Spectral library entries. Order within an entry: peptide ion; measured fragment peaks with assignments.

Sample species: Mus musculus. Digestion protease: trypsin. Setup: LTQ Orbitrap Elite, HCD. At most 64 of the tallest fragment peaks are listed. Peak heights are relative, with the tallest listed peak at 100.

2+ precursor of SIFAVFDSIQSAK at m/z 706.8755
<pre>
122.486(2.2)
131.118(18.1)
143.884(2.7)
147.114(3.0) (y1)
173.128(32.0) (a2)
181.558(16.4)
185.092(4.9)
191.117(6.3) (FA-CO internal)
200.815(2.8)
201.123(25.3) (b2)
207.655(2.6)
219.113(18.5) (FA internal)
243.133(3.0)
269.186(36.7)
279.169(6.3)
280.173(6.4)
286.212(7.4)
303.067(2.7)
303.170(6.0)
305.182(10.6) (y3)
308.194(7.3)
314.151(6.3)
318.181(11.1) (FAV internal)
322.173(3.5)
330.180(4.7) (b3-H2O)
332.159(5.5)
342.169(4.4)
348.191(26.1) (b3)
387.201(4.4)
401.219(12.5) (b4-H2O)
417.210(3.0)
419.229(29.5) (b4)
422.129(100.0)
433.244(5.1) (y4)
440.137(8.2)
445.243(4.3)
446.247(6.2)
463.255(43.8)
464.258(96.3)
497.760(3.4) (y9^2)
498.269(4.2)
500.289(9.6) (b5-H2O)
518.298(7.9) (b5)
529.286(3.9)
538.269(3.6)
539.269(5.1)
557.281(8.8)
575.291(6.3)
606.816(3.7) (y11^2)
633.354(11.4) (y6)
688.372(4.5)
748.385(26.6) (y7)
895.450(82.8) (y8)
994.518(35.5) (y9)
1065.557(28.0) (y10)
1212.621(15.6) (y11)
</pre>
Estimated confidence: 99%

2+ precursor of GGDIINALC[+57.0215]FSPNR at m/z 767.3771
<pre>
180.007(16.8)
181.542(31.7)
181.562(100.0)
315.165(55.3) (a4)
336.153(22.9)
343.161(56.4) (b4)
369.152(27.1)
386.213(36.8) (y3)
387.792(18.8)
428.247(24.1) (a5)
456.246(20.0) (b5)
473.247(36.6) (y4)
620.315(27.5) (y5)
641.328(20.3) (b7)
669.229(21.1)
780.347(77.3) (y6)
893.426(70.8) (y7)
964.467(39.0) (y8)
1061.484(22.1) (y9-NH3)
1078.504(89.2) (y9)
1191.580(35.7)
1192.610(27.3)
</pre>
Estimated confidence: 99%

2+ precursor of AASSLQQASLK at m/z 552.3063
<pre>
115.086(15.9) (a2)
129.102(9.9) (y1-H2O)
136.062(7.1)
143.081(21.6) (b2)
147.112(11.4) (y1)
171.113(4.8)
175.118(9.9)
180.113(5.0)
181.096(12.1)
181.547(10.9)
201.123(3.9)
208.108(19.7)
209.092(8.6)
213.087(4.3)
230.113(10.9) (b3)
250.120(3.8)
260.197(5.8) (y2)
270.145(5.4)
274.187(13.8)
281.123(4.7)
295.139(5.7)
299.134(7.4) (b4-H2O)
313.151(11.9)
325.188(3.9)
347.230(11.5) (y3)
394.239(6.3) (y7^2)
394.736(5.5)
412.219(5.3) (b5-H2O)
418.267(8.2) (y4)
428.751(4.1) (y8-H2O^2)
452.744(5.3)
463.260(6.3)
472.265(13.9) (y9-H2O^2)
476.592(6.6)
476.931(5.1)
481.270(24.1) (y9^2)
500.283(7.7)
509.273(4.4)
509.793(5.0)
510.297(5.6)
516.789(4.5) (y10^2)
521.780(4.3)
526.499(5.0)
526.752(7.6)
534.294(7.9)
543.299(19.2) (precursor-H2O^2)
545.631(54.5)
545.965(82.0)
546.305(40.2)
547.268(7.8)
558.320(100.0)
615.340(12.6)
628.343(3.9)
657.355(7.4) (y6-NH3)
666.375(6.5)
674.383(37.0) (y6)
681.352(4.5)
681.857(5.6)
714.391(46.6)
787.469(20.3) (y7)
791.387(9.4)
842.451(7.6)
874.499(17.4) (y8)
961.533(24.5) (y9)
</pre>
Estimated confidence: 99%

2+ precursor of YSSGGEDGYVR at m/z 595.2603
<pre>
111.471(4.2)
129.102(23.0)
129.111(3.7)
136.064(7.8)
136.075(65.5) (immonium Y)
147.112(9.4)
152.057(5.8)
175.119(13.9) (y1)
178.086(7.9)
181.550(36.4)
192.669(4.8)
204.112(5.2)
221.085(8.0)
223.108(54.2) (a2)
228.134(9.2)
231.081(6.1)
233.093(10.1) (b2-H2O)
239.093(6.2)
244.130(5.9)
251.103(42.9) (b2)
261.156(22.2)
274.188(18.5) (y2)
284.106(5.9)
320.125(17.0) (b3-H2O)
355.071(48.3)
357.069(76.2)
385.797(6.6)
430.175(8.8)
461.210(42.4) (y9-H2O^2)
470.214(15.7) (y9^2)
472.235(31.1)
490.264(22.8)
494.274(18.7) (y4)
513.734(10.0) (y10^2)
524.748(10.5)
542.269(21.4)
546.762(17.1)
559.935(7.7)
571.291(11.3)
586.284(39.6)
609.304(24.7) (y5)
619.303(13.6)
700.336(24.5)
732.391(12.6)
738.346(19.3) (y6)
795.365(23.5) (y7)
801.379(7.3)
843.415(6.6)
852.389(46.6) (y8)
860.448(7.6)
915.416(12.6)
929.454(16.3)
939.422(100.0) (y9)
941.373(7.3)
1026.453(28.4) (y10)
1043.486(13.2)
1044.461(8.6)
</pre>
Estimated confidence: 99%

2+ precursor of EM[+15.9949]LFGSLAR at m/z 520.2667
<pre>
120.081(12.9) (immonium F)
129.102(11.9)
145.097(5.1)
147.113(8.2)
149.045(22.1)
150.045(8.8)
159.076(7.0)
159.091(7.0)
167.056(13.7)
173.129(12.3)
175.119(11.8) (y1)
181.543(12.5)
181.563(19.4)
187.144(8.4)
195.076(9.9)
196.060(9.0)
200.139(6.4)
201.124(8.6)
204.135(6.2)
215.140(6.8)
221.085(6.1)
223.063(6.2)
233.165(7.6)
234.124(6.9)
240.094(5.5)
242.186(12.2)
259.075(43.9) (b2-H2O)
262.118(5.7)
277.086(15.2) (b2)
281.051(21.9)
282.052(24.6)
299.062(83.4)
300.063(100.0)
301.187(15.2)
344.164(14.4)
344.975(9.3)
345.977(10.2)
359.028(9.5)
359.239(6.4) (y3)
360.029(19.4)
372.159(42.1) (b3-H2O)
415.038(12.5)
416.038(55.3)
446.273(12.3) (y4)
479.261(6.0)
491.228(7.2)
503.294(74.4) (y5)
504.107(6.0)
511.764(7.1)
539.242(9.9)
543.280(7.4)
622.328(9.6)
646.318(6.8)
650.362(59.9) (y6)
651.374(23.2)
652.322(12.5)
658.350(5.1)
680.325(5.2)
716.395(8.9)
763.448(40.4) (y7)
771.422(15.8)
825.458(5.3)
839.469(5.5)
902.464(10.2)
</pre>
Estimated confidence: 99%